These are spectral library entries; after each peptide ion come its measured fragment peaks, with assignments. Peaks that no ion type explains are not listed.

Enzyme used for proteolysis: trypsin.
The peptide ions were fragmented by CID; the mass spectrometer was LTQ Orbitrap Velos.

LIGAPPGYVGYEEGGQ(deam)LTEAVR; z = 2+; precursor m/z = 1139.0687
575.313 / 15 = y5
688.394 / 20 = y6
769.423 / 49 = b8
868.490 / 68 = b9
874.456 / 11 = y8
931.484 / 40 = y9
952.949 / 15 = y18-H2O++
953.458 / 23 = y18-H2O++ iso1
961.958 / 999 = y18++
997.477 / 31 = y19++
1025.990 / 99 = y20++
1060.524 / 26 = y10
1088.569 / 21 = b11
1189.567 / 27 = y11
1217.624 / 14 = b12
1346.650 / 15 = b13
1352.628 / 15 = y12
1409.650 / 108 = y13
1508.717 / 72 = y14
1589.755 / 12 = b16
1671.784 / 13 = y15
1702.838 / 11 = b17
1825.861 / 26 = y17
1922.910 / 61 = y18
How sure: strong, 95%